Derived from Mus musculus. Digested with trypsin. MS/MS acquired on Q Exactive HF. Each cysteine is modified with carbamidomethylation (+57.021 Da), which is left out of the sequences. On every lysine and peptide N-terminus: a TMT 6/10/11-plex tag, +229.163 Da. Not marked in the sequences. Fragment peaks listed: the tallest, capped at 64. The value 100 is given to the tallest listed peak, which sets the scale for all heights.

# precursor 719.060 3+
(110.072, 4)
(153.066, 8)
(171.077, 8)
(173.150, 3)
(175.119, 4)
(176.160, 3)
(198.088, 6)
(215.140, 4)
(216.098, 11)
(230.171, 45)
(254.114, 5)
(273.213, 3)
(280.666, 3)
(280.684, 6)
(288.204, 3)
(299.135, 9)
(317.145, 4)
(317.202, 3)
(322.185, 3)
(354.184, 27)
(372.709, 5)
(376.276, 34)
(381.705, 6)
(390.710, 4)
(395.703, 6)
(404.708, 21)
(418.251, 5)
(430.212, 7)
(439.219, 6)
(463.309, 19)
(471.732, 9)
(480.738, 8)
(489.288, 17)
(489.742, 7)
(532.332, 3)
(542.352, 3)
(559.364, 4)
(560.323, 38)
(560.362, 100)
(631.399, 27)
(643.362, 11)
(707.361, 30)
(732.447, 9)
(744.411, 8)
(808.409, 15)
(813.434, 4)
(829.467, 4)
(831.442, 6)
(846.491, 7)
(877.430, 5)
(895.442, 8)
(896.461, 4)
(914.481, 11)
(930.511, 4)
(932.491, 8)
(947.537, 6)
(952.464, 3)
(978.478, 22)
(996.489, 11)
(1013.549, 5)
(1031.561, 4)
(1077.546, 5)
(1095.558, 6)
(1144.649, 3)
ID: STAAM(ox)TSTVLTNTAPSK
Posterior probability: 90%
Runners-up: none
Theoretical neutral mass: 2154.1608 Da; Intensity explained: 73%; Backbone bonds with an ion: 16 of 16; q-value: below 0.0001; Source protein: Mitochondrial antiviral-signaling protein (Mavs, Q8VCF0); Species: Mus musculus
Fragment ions: 376.28 -> y(1)+, 463.31 -> y(2)+, 560.36 -> y(3)+, 280.68 -> y(3)++, 631.40 -> y(4)+, 732.45 -> y(5)+, 846.49 -> y(6)+, 947.54 -> y(7)+, 317.20 -> b(1)+, 418.25 -> b(2)+, 489.29 -> b(3)+, 560.32 -> b(4)+, 707.36 -> b(5)+, 808.41 -> b(6)+, 895.44 -> b(7)+, 996.49 -> b(8)+, 1095.56 -> b(9)+, 542.35 -> y(3)-H2O+, 829.47 -> y(6)-NH3+, 930.51 -> y(7)-NH3+, 643.36 -> b(5)-CH4SO+, 744.41 -> b(6)-CH4SO+, 831.44 -> b(7)-CH4SO+, 877.43 -> b(7)-H2O+, 932.49 -> b(8)-CH4SO+, 978.48 -> b(8)-H2O+, 1031.56 -> b(9)-CH4SO+, 1077.55 -> b(9)-H2O+, 1144.65 -> b(10)-CH4SO+, 532.33 -> a(4)+, 198.09 -> internal TN-H2O, 215.14 -> internal LT, 216.10 -> internal TN, 299.14 -> internal TNT-H2O, 317.15 -> internal TNT, 230.17 -> tag ion